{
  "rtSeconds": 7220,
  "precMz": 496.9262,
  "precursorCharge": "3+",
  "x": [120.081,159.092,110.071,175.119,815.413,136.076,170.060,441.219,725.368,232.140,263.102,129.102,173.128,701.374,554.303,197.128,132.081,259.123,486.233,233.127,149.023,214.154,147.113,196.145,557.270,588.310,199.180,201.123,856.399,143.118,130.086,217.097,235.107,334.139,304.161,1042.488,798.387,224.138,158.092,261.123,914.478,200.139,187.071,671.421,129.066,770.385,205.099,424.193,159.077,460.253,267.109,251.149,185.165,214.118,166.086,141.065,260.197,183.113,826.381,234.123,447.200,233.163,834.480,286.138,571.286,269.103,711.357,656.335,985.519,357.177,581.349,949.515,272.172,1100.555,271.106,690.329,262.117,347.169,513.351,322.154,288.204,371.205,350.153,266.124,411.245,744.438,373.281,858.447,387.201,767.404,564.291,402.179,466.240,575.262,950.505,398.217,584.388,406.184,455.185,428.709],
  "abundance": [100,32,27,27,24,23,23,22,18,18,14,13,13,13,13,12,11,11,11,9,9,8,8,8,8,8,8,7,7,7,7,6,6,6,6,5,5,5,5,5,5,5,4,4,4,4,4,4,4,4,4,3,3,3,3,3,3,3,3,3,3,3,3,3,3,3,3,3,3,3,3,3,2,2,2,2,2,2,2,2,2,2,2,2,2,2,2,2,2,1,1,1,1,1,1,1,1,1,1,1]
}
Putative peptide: QLFDAVNFIHER (confidence 99%)
Elemental formula: C68H101N19O19
Error: +3.1 ppm
Intensity explained: 48%
Backbone bonds with an ion: 9 of 11
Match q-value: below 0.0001
Source protein: phosphorylase kinase (G4V683)
Position in protein: 134-145
Fragment matches:
110.071  immonium H
120.081  immonium F
158.092  y1-NH3
159.077  int. DA-CO
175.119  y1
187.071  int. DA
214.118  int. VN
214.154  a2
224.138  b2-H2O
234.123  int. NF-CO
235.107  int. FD-CO
251.149  int. IH
262.117  int. NF
263.102  int. FD
267.109  int. HE
286.138  int. DAV
304.161  y2
334.139  int. FDA
371.205  b3-H2O
398.217  int. FIH
424.193  y3-NH3
441.219  y3
486.233  b4-H2O
554.303  y4
557.270  b5-H2O
656.335  b6-H2O
701.374  y5
770.385  b7-H2O
798.387  y6-NH3
815.413  y6
914.478  y7
985.519  y8
1100.555  y9
Further peaks fit a co-eluting peptide: WPYWMHQLDGR, 3+, precursor 496.90. Ions: y2 232.140, y3 347.169, b3 447.200, y4 460.253, y5 588.310, y6 725.368, y8 1042.488

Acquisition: The sample material stems from Schistosoma mansoni. Adult worms perfused from mice at 45 days, fixed in RNAlater, microdissected; sonicated, RapiGest denaturation, reduction/alkylation, trypsin digestion; nano-LC-MS/MS DDA on Q Exactive HF, Orbitrap Fusion (CID/HCD) or Q Exactive (geLC). Experimental condition: material: male head; time: adult, 45 days after mouse infection; sex: male. Cleaved with trypsin.